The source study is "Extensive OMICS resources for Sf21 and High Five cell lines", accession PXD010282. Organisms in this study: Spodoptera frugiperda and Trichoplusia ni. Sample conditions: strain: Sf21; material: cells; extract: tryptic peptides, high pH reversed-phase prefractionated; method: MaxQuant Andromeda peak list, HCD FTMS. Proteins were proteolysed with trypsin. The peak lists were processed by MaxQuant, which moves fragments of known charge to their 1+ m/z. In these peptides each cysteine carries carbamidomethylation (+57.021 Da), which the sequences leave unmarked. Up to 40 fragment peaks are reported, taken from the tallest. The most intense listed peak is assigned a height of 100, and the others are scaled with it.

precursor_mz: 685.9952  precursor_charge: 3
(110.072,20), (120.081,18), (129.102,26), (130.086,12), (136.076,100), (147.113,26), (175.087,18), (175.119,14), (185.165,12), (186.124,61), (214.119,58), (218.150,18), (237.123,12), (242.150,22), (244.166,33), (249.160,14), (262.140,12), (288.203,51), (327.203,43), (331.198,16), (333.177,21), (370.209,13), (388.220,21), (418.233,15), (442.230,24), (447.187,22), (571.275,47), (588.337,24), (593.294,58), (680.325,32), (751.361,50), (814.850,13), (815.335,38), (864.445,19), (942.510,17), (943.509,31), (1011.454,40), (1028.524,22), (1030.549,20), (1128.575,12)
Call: STVHNM[+15.9949]ELTYIASPYADK
Assignment confidence: 99%
Molecular formula: C90H138N22O31S
Mass error: +0.9 ppm
Backbone bonds with an ion: 8 of 17
Protein match: Uncharacterized protein LOC118276813 isoform X1 (LOC118276813, A0A9R0EYB2)
Position in protein: 880-897
Taxon: Spodoptera frugiperda
Order not fixed by the main ion series: S1-E7, L8-Y10, P14-Y15
Peak labels:
(110.072,20) [Imm-H], (120.081,18) [?], (129.102,26) [y1-H2O], (130.086,12) [y1-NH3], (136.076,100) [Imm-Y], (147.113,26) [y1], (175.087,18) [?], (175.119,14) [?], (185.165,12) [?], (186.124,61) [?], (214.119,58) [?], (218.150,18) [?], (237.123,12) [?], (242.150,22) [?], (244.166,33) [?], (249.160,14) [?], (262.140,12) [y2], (288.203,51) [?], (327.203,43) [?], (331.198,16) [?], (333.177,21) [y3], (370.209,13) [?], (388.220,21) [?], (418.233,15) [?], (442.230,24) [?], (447.187,22) [internal-PYAD], (571.275,47) [?], (588.337,24) [?], (593.294,58) [y5], (680.325,32) [y6], (751.361,50) [y7], (814.850,13) [?], (815.335,38) [b7], (864.445,19) [y8], (942.510,17) [?], (943.509,31) [?], (1011.454,40) [b9-H2O], (1028.524,22) [?], (1030.549,20) [?], (1128.575,12) [?]